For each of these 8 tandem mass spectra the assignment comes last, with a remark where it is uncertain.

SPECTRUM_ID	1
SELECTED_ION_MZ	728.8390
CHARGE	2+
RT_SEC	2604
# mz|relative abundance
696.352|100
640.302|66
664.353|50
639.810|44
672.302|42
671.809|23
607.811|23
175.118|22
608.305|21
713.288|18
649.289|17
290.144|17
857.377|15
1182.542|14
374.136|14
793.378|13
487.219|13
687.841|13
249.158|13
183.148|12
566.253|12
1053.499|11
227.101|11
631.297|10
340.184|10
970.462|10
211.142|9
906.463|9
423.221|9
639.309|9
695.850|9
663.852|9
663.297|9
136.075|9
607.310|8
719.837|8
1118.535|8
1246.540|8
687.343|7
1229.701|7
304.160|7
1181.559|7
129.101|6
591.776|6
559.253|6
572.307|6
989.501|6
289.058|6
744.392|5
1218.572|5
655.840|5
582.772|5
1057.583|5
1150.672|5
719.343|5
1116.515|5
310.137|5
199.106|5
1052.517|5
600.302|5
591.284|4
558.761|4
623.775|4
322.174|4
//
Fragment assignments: {"y1 +R": 175.118, "y2 +D": 290.144, "y4 +FE": 566.253, "y6 +KM[+31.9898]": 857.377, "y7 +L": 970.462, "y8(2+) +M[+15.9949]": 559.253, "y9 +E": 1246.540, "y9(2+)": 623.775, "y10(2+) +P": 672.302, "b2 +LP": 211.142, "b3 +E": 340.184, "b4 +M[+15.9949]": 487.219, "b5 +L": 600.302, "y8-CH4SO": 1053.499, "y9-CH4SO": 1182.542, "y9-CH4SO(2+)": 591.776, "y10-CH4SO(2+)": 640.302, "y10-H2O(2+)": 663.297, "b3-H2O": 322.174, "b4-CH4SO": 423.221, "b10-CH4SO": 1218.572, "a2": 183.148, "a5": 572.307, "parent-H2O(2+)": 719.837, "PEM[+15.9949] internal": 374.136}
Best match: LPEM[+15.9949]LKM[+31.9898]FEDR
Match probability: 90%

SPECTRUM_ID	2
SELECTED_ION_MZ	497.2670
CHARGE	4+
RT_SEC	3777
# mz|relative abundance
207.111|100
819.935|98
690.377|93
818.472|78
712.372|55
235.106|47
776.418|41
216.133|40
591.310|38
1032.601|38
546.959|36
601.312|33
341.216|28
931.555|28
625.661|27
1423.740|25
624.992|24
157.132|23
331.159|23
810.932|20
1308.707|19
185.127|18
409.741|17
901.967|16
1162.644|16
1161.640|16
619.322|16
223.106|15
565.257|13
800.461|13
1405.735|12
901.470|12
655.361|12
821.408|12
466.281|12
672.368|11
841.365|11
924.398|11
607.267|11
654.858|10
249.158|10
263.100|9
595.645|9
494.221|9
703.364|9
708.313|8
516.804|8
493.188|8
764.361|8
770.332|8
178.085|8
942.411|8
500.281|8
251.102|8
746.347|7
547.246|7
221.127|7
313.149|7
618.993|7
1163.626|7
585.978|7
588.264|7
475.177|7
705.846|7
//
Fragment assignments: {"y2 +S[-18.0106]K": 216.133, "y5 +DFL": 591.310, "y6 +V": 690.377, "y7 +K": 818.472, "y7(2+)": 409.741, "y8 +L": 931.555, "y8(2+)": 466.281, "y9 +T": 1032.601, "y9(2+)": 516.804, "y10 +E": 1161.640, "y11 +F": 1308.707, "y11(2+)": 654.858, "y12 +D": 1423.740, "y12(2+)": 712.372, "y13(2+) +K": 776.418, "y14(2+) +S": 819.935, "y14(3+)": 546.959, "y15(2+) +Y": 901.470, "y15(3+)": 601.312, "y16(3+) +A": 624.992, "b2 +IA": 185.127, "y6-H2O": 672.368, "y7-H2O": 800.461, "y12-H2O": 1405.735, "y12-H2O(2+)": 703.364, "y14-H2O(2+)": 810.932, "b6-NH3(2+)": 331.159, "a2": 157.132, "AY-CO internal": 207.111, "YS-CO internal": 223.106, "AY internal": 235.106, "YS internal": 251.102, "DF internal": 263.100, "DFET internal": 493.188, "YSKD internal": 494.221, "y11(2+) iso1": 655.361, "y15(2+) iso1": 901.967, "y10 iso1": 1162.644}
Best match: IAYSKDFETLKVDFLS[-18.0106]K
Match probability: 80%
Not ruled out: IAYSKDFETLKVD[-18.0106]FLSK (10%)

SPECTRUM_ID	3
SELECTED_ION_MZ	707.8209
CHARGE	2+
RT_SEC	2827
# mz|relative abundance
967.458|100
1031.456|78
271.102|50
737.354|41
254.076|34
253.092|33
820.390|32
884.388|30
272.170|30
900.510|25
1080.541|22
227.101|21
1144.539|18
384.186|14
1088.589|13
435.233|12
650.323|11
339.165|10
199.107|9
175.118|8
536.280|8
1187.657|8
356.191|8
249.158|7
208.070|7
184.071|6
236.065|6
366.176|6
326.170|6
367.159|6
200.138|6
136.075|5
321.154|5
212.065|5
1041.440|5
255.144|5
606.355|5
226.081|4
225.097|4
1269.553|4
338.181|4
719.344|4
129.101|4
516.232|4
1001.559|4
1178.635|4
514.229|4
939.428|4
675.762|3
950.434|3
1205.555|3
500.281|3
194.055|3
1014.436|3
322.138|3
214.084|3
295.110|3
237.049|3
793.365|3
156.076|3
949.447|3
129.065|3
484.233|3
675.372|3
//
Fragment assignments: {"y1 +R": 175.118, "y2 +P": 272.170, "y3 +Y": 435.233, "y4 +T": 536.280, "y5 +N": 650.323, "y6 +S": 737.354, "y7 +M[+15.9949]": 884.388, "y8 +F": 1031.456, "y8(2+)": 516.232, "y9 +I": 1144.539, "b2 +[+42.0106]-NN": 271.102, "b3 +I": 384.186, "y2-NH3": 255.144, "y6-H2O": 719.344, "y7-CH4SO": 820.390, "y8-CH4SO": 967.458, "y8-NH3": 1014.436, "y8-CH4SO(2+)": 484.233, "y9-CH4SO": 1080.541, "b2-H2O": 253.092, "b2-NH3": 254.076, "b3-H2O": 366.176, "b3-NH3": 367.159, "b4-NH3": 514.229, "a1": 129.065, "a3": 356.191, "FM[+15.9949] internal": 295.110, "Imm-Y": 136.075}
Best match: [+42.0106]-NNIFM[+15.9949]SNTYPR
Match probability: 40%

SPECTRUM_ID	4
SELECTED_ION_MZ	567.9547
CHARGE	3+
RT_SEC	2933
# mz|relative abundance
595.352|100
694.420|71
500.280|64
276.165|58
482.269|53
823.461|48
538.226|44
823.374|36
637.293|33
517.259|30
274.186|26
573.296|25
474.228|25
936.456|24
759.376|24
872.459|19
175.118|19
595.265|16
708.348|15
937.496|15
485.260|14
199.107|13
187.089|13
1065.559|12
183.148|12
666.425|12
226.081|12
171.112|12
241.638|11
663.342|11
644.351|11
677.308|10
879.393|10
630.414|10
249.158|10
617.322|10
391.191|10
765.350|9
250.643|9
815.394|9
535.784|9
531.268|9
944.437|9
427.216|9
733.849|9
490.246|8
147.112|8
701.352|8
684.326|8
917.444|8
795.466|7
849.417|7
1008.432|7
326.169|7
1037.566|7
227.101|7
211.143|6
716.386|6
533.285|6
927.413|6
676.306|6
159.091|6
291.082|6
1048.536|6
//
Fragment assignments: {"y1 +R": 175.118, "y2 +T": 276.165, "y3 +D": 391.191, "y4 +M[+15.9949]": 538.226, "y5 +V": 637.293, "y6 +Q": 765.350, "y7 +N": 879.393, "y8 +E": 1008.432, "b4": 482.269, "b4(2+)": 241.638, "b5 +I": 595.352, "b6 +V": 694.420, "b7 +E": 823.461, "b8 +N": 937.496, "b9 +Q": 1065.559, "b9(2+)": 533.285, "y4-CH4SO": 474.228, "y5-CH4SO": 573.296, "y6-CH4SO": 701.352, "y7-CH4SO": 815.394, "y8-CH4SO": 944.437, "b9-NH3": 1048.536, "a6": 666.425, "a7": 795.466, "a9": 1037.566}
Best match: [+26.0157]-IRADIVENQVM[+15.9949]DTR
Match probability: 65%

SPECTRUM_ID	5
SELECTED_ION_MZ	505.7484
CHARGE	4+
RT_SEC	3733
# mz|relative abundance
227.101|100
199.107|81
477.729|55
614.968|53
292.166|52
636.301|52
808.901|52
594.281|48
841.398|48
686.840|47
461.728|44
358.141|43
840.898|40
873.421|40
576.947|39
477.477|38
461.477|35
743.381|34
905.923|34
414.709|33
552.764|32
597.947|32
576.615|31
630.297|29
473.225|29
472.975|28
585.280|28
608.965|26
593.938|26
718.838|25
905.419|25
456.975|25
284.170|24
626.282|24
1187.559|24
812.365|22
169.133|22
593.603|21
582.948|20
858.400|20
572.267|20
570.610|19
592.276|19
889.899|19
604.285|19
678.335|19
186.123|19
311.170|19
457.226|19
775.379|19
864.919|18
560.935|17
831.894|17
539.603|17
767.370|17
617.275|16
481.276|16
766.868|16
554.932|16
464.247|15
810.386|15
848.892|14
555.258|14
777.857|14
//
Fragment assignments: {"y2 +HK": 284.170, "y6(2+)": 414.709, "y8(2+) +FE": 552.764, "y9(2+) +M[+15.9949]": 626.282, "y10(2+) +K[+57.0215]": 718.838, "y11(2+) +L": 775.379, "y12(2+) +M": 840.898, "y12(3+)": 560.935, "y13(2+) +E": 905.419, "y14(3+) +P": 636.301, "y14(4+)": 477.477, "y9-CH4SO": 1187.559, "y9-CH4SO(2+)": 594.281, "y9-H2O(2+)": 617.275, "y10-CH4SO(2+)": 686.840, "y11-CH4SO(2+)": 743.381, "y11-NH3(2+)": 766.868, "y12-CH4SO(2+)": 808.901, "y12-H2O(2+)": 831.894, "y13-CH4SO(2+)": 873.421, "y14(4+) iso1": 477.729, "y11-NH3(2+) iso1": 767.370, "y12(2+) iso1": 841.398, "y13(2+) iso1": 905.923}
Best match: LPEMLK[+57.0215]M[+15.9949]FEDRLC[+57.0215]HK
Match probability: 75%

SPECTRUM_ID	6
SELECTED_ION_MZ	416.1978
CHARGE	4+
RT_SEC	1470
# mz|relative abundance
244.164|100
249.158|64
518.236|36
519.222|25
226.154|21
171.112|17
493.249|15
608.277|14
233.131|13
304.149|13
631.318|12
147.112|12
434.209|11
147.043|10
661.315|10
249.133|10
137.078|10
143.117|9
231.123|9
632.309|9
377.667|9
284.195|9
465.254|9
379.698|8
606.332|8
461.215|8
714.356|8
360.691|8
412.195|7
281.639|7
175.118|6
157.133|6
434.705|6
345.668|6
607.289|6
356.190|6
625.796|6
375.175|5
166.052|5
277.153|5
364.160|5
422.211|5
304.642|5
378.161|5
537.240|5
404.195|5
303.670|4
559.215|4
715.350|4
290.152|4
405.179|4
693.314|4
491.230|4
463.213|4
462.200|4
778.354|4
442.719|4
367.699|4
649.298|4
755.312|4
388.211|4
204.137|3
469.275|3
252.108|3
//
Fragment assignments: {"y1 +K": 147.112, "y2 +P": 244.164, "y3 +C[+57.0215]": 404.195, "y4 +G": 461.215, "y5 +G": 518.236, "y6 +L": 631.318, "y7 +M[+15.9949]": 778.354, "y12(2+)": 693.314, "b2 +YI": 277.153, "b4 +AD": 463.213, "b7(2+) +K[+42.0106]HN": 442.719, "y2-H2O": 226.154, "y7-CH4SO": 714.356, "y12-CH4SO(2+)": 661.315, "a2": 249.158, "LG internal": 171.112, "HN internal": 252.108, "K[+42.0106]HN internal": 422.211, "DK[+42.0106]HN internal": 537.240, "Imm-K(ac)": 143.117}
Best match: YIADK[+42.0106]HNM[+15.9949]LGGC[+57.0215]PK
Match probability: 75%
Not ruled out: [+42.0106]-YIADKHNM[+15.9949]LGGC[+57.0215]PK (5%)

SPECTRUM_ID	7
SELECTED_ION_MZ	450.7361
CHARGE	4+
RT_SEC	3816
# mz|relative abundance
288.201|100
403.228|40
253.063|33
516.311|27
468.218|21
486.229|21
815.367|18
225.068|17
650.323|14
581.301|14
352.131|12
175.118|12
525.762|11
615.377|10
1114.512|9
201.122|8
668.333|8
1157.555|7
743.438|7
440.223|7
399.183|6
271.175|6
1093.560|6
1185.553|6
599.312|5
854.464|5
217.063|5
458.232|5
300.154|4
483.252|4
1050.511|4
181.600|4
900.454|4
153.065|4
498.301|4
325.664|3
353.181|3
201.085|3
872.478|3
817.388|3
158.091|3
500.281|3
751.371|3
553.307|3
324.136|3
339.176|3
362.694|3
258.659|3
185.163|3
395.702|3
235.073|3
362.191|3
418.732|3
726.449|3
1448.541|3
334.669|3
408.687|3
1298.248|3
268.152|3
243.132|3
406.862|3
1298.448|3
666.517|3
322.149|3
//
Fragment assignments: none made
Best match: unidentified

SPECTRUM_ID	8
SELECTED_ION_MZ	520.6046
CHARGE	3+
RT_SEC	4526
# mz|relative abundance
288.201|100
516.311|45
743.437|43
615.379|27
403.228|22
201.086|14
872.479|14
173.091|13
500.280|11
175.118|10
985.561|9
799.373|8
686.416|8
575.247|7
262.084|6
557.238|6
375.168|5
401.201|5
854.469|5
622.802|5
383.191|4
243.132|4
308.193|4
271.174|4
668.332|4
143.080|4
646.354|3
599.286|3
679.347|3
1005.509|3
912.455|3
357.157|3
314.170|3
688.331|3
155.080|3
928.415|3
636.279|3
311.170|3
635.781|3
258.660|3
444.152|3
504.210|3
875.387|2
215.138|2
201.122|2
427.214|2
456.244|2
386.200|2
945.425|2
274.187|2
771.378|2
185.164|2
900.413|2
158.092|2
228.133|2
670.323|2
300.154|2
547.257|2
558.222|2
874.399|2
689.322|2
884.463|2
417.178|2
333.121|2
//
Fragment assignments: none made
Best match: unassigned

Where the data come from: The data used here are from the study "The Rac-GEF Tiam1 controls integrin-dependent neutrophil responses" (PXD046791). Derived from Mus musculus. The study asks how the Rac-GEF Tiam1 controls neutrophil adhesion, migration and effector responses. Proteins binding nucleotide-free GST-Rac1-G15A were pulled down from fMLP-stimulated wild type and Tiam1 knockout mouse neutrophils and identified by mass spectrometry. Experimental condition: material: neutrophils; treatment: fMLP; bait GST-Rac1-G15A; extract: GST-Rac1-G15A pull-down, high-pH reversed-phase fractions. Digestion of the proteins employed trypsin. MS2 spectra: HCD, acquired on Orbitrap Fusion Lumos.